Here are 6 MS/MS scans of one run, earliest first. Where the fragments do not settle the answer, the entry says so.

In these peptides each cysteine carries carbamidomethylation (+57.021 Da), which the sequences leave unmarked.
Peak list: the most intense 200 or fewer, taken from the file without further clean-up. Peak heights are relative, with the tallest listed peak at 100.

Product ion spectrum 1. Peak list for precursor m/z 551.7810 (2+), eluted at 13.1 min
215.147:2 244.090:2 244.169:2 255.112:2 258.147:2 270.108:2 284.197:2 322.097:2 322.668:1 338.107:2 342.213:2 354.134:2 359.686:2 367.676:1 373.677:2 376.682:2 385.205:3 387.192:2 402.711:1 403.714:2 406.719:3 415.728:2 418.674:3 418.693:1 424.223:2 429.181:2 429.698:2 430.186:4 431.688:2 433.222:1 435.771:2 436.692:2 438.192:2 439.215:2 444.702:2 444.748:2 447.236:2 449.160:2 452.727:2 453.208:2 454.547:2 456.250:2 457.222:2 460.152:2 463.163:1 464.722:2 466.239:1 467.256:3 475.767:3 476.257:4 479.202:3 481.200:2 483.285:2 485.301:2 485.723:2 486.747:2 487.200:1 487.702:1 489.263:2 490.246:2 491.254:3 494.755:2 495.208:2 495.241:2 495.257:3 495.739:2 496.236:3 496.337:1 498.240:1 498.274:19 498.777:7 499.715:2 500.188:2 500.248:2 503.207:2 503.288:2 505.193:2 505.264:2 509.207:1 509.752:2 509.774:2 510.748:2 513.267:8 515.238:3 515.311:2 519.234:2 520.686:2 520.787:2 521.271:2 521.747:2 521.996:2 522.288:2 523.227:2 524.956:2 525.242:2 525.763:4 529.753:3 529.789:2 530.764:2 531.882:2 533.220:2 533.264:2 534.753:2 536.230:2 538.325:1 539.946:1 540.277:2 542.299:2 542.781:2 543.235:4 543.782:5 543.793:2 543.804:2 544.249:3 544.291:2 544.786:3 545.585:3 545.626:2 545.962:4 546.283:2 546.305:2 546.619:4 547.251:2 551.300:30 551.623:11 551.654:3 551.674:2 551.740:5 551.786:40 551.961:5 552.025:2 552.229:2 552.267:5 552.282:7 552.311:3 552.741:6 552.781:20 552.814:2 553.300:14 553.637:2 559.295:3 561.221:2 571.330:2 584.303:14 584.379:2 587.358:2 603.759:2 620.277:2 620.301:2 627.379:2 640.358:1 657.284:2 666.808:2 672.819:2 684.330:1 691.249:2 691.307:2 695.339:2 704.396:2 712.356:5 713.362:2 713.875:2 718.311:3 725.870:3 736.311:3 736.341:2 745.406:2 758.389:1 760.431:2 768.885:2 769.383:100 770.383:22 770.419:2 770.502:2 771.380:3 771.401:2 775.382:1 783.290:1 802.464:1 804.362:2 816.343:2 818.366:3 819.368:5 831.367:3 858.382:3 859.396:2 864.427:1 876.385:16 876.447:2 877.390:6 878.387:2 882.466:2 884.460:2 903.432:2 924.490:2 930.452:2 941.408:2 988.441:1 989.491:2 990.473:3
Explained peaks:
620.277 y5
691.307 y6
819.368 y7
876.385 y8
989.491 y9
495.241 y9^2
284.197 b3
483.285 b5
858.382 y8-H2O
429.698 y8-H2O^2
430.186 y8-NH3^2
542.781 parent-H2O^2
551.786 parent^2
495.739 y9^2+i
877.390 y8+i
878.387 y8+2i
Rank 1: LIGQACEAP[Oxidation]K
Chance of being right: 30%
Other candidates: something unlisted, probability 70%
Measured neutral mass: 1101.547 Da

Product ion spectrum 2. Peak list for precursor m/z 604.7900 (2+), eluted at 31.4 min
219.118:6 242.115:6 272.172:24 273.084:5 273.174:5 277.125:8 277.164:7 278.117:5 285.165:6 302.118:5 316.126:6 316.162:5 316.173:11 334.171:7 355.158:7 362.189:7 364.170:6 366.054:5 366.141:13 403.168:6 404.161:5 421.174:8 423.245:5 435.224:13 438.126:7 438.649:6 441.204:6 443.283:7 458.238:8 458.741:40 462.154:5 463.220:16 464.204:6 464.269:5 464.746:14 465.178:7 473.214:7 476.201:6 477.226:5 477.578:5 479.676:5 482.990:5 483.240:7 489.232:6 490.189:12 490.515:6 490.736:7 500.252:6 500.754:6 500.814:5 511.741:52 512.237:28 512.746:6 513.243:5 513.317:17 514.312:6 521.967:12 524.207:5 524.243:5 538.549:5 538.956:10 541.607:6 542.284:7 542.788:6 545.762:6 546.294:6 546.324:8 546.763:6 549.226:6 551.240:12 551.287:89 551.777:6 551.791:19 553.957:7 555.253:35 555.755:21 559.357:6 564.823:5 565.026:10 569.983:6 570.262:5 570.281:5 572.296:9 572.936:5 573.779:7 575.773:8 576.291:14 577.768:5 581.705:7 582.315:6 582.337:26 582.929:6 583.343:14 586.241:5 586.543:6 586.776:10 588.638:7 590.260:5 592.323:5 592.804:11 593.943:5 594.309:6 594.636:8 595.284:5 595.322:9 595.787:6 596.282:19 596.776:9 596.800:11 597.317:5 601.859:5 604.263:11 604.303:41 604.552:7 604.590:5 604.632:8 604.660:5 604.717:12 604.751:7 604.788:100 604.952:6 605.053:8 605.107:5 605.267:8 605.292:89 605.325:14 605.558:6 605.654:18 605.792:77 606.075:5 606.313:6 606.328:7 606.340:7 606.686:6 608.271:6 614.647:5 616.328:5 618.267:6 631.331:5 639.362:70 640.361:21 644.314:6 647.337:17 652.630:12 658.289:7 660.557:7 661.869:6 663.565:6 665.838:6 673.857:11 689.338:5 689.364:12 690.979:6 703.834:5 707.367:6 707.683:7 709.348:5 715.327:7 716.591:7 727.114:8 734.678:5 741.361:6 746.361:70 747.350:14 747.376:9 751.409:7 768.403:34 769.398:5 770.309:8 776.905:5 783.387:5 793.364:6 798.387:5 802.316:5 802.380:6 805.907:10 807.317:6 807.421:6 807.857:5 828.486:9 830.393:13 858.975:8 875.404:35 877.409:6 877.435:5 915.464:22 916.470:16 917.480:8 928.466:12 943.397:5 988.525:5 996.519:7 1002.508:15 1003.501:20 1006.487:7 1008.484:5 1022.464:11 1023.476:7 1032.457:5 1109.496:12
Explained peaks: no ion series assigned
Rank 1: no peptide assigned
Measured neutral mass: 1207.565 Da

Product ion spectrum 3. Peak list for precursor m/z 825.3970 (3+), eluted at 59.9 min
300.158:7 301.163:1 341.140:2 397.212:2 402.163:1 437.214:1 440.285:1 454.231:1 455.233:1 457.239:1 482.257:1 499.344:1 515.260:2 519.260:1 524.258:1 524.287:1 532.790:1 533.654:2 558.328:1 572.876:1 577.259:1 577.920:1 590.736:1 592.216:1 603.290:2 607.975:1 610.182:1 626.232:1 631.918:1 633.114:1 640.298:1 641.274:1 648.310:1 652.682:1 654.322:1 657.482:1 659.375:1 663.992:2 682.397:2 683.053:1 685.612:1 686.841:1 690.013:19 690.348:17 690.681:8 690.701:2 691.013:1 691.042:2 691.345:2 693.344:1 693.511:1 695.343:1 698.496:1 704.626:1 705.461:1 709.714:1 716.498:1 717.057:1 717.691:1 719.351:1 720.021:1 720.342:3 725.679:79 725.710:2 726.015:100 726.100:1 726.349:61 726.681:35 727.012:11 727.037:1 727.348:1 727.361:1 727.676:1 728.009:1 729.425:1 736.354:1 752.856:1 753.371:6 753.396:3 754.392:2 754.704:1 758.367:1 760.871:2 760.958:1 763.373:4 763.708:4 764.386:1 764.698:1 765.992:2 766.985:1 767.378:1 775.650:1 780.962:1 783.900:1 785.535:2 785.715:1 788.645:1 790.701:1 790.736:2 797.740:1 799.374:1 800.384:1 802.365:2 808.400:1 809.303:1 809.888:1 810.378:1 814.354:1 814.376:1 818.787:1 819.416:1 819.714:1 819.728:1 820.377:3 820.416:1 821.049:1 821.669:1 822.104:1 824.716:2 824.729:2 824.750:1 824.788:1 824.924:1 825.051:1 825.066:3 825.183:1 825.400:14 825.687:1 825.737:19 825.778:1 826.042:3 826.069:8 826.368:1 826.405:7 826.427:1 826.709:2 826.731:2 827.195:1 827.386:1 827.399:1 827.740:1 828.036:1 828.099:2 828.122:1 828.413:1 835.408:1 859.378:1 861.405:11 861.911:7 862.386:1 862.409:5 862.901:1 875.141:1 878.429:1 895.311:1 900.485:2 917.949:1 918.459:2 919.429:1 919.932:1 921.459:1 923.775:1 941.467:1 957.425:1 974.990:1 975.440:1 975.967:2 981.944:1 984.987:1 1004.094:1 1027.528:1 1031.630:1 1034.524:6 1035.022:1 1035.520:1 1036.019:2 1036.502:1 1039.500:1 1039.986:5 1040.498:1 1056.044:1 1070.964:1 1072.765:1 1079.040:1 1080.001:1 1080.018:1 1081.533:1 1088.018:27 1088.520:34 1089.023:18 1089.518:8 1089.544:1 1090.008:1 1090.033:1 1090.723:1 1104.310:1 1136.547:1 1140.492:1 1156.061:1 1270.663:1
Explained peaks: no ion series assigned
Rank 1: no confident match
Measured neutral mass: 2473.169 Da

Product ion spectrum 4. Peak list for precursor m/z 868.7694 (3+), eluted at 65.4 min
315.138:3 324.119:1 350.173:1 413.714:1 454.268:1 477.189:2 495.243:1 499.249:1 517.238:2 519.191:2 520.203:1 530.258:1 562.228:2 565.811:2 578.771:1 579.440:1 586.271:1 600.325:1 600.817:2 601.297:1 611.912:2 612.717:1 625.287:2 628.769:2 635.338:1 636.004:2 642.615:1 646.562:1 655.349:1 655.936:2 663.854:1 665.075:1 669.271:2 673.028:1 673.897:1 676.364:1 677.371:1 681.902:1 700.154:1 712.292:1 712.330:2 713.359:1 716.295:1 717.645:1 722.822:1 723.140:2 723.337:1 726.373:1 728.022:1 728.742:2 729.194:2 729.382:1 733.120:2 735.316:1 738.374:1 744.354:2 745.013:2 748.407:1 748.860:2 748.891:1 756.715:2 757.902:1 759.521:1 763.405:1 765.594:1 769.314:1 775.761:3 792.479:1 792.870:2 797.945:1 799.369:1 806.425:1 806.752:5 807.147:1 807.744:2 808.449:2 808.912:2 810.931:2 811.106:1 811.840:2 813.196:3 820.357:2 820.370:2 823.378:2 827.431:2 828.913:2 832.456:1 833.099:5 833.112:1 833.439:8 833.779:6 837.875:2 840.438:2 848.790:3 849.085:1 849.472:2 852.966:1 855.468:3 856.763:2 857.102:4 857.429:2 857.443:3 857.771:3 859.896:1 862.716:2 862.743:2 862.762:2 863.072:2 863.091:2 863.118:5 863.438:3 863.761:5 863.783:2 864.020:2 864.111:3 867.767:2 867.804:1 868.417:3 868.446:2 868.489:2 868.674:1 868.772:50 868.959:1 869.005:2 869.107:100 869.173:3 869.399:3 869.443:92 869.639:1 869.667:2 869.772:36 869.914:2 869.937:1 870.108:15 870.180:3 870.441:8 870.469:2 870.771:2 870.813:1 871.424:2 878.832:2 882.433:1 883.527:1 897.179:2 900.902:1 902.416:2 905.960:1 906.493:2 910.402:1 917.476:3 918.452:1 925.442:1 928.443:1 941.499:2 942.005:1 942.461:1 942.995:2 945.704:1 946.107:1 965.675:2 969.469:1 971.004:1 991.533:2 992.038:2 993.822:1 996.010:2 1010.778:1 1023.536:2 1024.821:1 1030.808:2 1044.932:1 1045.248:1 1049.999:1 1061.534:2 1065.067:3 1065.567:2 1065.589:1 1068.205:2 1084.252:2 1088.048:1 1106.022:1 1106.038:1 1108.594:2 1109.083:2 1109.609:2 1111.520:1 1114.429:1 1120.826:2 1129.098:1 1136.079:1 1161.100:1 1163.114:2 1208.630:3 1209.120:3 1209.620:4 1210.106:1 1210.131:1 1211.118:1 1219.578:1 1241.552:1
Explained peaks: no ion series assigned
Rank 1: unidentified
Measured neutral mass: 2603.286 Da

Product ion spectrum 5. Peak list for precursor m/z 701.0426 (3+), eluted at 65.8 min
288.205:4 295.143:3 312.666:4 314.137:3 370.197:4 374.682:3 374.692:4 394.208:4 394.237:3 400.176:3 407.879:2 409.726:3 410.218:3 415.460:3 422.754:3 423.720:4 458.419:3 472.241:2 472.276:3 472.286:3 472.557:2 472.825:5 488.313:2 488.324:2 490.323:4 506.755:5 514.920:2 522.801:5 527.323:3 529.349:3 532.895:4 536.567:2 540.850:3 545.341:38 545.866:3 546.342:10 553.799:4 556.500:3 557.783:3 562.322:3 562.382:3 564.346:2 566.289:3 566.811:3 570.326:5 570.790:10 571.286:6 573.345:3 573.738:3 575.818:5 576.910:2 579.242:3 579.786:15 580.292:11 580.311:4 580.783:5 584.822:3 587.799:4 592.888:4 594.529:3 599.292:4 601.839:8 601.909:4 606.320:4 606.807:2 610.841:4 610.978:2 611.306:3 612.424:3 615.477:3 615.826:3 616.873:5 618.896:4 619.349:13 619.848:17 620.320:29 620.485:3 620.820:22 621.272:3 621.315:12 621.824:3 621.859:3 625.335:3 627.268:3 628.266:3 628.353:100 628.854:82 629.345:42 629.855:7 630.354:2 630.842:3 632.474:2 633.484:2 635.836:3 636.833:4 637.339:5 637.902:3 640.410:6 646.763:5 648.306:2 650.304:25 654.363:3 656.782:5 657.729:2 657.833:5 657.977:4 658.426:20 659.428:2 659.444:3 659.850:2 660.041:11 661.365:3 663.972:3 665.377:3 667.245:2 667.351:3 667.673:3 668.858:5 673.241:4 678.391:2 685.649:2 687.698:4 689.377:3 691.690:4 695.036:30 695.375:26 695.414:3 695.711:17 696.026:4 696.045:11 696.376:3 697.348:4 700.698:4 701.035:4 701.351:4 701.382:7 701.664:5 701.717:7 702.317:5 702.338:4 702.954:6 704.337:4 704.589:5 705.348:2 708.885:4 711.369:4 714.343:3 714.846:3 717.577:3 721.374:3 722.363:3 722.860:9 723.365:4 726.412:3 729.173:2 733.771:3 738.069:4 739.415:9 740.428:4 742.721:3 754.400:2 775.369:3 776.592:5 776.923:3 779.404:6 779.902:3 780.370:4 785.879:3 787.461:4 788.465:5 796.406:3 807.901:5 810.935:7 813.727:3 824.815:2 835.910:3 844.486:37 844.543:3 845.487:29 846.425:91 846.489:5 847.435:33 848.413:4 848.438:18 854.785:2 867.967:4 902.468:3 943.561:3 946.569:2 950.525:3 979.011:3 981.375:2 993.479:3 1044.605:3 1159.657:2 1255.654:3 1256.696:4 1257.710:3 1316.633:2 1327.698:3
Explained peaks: no ion series assigned
Rank 1: unknown
Measured neutral mass: 2100.106 Da

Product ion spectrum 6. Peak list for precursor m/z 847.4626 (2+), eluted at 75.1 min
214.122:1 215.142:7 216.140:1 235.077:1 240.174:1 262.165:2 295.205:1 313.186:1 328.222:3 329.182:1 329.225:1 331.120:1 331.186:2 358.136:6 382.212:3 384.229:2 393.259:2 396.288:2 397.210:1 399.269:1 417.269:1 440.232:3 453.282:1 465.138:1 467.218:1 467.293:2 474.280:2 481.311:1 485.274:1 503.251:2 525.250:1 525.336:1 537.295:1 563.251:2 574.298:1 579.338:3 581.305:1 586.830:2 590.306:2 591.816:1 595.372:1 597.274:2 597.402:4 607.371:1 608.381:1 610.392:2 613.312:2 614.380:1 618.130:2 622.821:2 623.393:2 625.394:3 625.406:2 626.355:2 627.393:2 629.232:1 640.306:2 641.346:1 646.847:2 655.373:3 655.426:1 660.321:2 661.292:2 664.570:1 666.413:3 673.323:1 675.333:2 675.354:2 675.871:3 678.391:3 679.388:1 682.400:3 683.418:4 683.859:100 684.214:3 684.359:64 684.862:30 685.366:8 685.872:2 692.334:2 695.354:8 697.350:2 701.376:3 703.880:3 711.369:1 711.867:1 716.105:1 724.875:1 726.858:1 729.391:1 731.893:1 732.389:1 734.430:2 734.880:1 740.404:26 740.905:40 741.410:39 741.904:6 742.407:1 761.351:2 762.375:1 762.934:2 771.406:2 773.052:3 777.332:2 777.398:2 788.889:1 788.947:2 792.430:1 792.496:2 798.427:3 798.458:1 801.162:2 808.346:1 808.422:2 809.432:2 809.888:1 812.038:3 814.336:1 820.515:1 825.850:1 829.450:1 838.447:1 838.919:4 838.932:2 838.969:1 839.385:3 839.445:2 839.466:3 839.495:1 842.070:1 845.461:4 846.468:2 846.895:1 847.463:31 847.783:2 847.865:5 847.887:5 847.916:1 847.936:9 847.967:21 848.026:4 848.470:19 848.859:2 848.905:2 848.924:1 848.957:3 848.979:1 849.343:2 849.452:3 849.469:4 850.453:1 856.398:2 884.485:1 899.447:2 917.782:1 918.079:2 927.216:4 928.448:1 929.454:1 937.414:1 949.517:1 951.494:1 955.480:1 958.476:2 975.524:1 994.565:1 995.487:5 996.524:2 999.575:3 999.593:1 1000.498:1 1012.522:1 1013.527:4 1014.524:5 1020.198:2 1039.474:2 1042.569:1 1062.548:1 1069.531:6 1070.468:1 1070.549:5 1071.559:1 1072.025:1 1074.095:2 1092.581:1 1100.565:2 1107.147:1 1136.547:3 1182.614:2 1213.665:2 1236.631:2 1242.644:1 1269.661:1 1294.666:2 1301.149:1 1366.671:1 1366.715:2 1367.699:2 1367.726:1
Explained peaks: no ion series assigned
Rank 1: unidentified
Measured neutral mass: 1692.911 Da

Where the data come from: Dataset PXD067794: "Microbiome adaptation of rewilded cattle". This sample is of Bos taurus origin. The study examines the gut microbiome of a herd of rewilded cattle foraging on forest plants, grasses and seaweeds, using metagenomics, metaproteomics and plant DNA sequencing. Faecal samples from one collection period were analysed by metaproteomics to see which forages are digested and how microbial functions look. Sample conditions: material: feces; setting: rewilded free-ranging herd, forest and coastal foraging; extract: microbial cell protein, in-gel tryptic digest. Protein cleavage by trypsin. Spectra from timsTOF Pro.